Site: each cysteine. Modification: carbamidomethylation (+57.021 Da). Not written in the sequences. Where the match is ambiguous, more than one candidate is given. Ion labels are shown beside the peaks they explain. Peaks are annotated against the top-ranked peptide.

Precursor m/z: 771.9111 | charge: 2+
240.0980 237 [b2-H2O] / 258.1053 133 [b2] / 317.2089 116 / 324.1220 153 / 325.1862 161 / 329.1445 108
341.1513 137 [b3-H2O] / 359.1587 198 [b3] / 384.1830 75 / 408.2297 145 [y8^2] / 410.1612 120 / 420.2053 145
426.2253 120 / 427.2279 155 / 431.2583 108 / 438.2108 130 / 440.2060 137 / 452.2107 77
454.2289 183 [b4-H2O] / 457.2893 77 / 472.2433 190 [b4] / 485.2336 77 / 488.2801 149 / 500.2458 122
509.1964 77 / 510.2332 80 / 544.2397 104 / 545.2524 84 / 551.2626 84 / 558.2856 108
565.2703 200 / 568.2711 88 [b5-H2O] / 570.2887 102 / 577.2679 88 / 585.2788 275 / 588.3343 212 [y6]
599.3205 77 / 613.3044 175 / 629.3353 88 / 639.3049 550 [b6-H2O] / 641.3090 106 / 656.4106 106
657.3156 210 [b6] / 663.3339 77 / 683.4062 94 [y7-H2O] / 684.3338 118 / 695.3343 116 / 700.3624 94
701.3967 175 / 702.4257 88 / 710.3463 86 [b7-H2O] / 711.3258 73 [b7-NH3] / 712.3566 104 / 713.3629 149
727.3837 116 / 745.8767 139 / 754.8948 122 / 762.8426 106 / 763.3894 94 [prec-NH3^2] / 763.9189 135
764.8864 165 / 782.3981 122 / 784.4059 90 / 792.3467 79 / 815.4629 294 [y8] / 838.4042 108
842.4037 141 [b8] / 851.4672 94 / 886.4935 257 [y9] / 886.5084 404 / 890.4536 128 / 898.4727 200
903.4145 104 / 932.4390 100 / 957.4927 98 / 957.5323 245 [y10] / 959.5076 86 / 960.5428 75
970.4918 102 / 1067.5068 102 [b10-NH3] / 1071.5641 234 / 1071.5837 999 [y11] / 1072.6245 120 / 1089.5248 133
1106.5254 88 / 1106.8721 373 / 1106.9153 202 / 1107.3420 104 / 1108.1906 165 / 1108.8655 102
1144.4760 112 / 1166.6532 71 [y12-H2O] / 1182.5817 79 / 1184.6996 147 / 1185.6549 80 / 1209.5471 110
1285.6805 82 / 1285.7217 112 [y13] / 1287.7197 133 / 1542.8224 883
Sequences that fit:
1. EQTLNAANLEAAVAK	99%
Mods: none; Calculated monoisotopic mass: 1541.8049 Da; Precursor error: +1.8 ppm; Explained intensity: 32%; Backbone bonds with an ion: 8 of 14; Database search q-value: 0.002; Protein: RagB/SusD domain protein (Fjoh_0404, A5FMX2); Protein positions: 459-473; Species: Flavobacterium johnsoniae; Specificity: one end was not made by the enzyme

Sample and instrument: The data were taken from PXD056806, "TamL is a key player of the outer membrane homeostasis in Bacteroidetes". The sample analysed here came from Flavobacterium johnsoniae. Sample details: medium: CYE medium. Protease for the digest: trypsin. Source instrument: timsTOF Pro.